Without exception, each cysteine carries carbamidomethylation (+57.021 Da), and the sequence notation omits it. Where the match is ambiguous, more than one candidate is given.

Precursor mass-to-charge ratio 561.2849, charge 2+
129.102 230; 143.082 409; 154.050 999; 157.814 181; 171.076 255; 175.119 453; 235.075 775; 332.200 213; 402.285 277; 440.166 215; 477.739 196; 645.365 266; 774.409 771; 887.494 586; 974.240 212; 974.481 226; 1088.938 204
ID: SM(ox)IEQDVKR
ID confidence: 99%
PTMs: oxidation on M2 | Calculated mass: 1120.5547 Da | Matched intensity: 52% | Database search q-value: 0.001 | Measured neutral mass: 1120.555 Da
Annotation:
y1: 175.12
y3: 402.29
y5: 645.37
y6: 774.41
y7: 887.49
b2: 235.08
b2-CH4SO: 171.08

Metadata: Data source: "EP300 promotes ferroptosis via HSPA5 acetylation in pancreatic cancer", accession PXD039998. Sample species: Homo sapiens. Cells lysed in RIPA, precleared, immunoprecipitated with specific antibody or IgG on protein A agarose; eluted proteins run on gel, in-gel trypsin digestion; Easy nLC 1200 C18 60 min gradient, Q Exactive DDA. The digesting enzyme was trypsin. Acquisition: HCD on Q Exactive.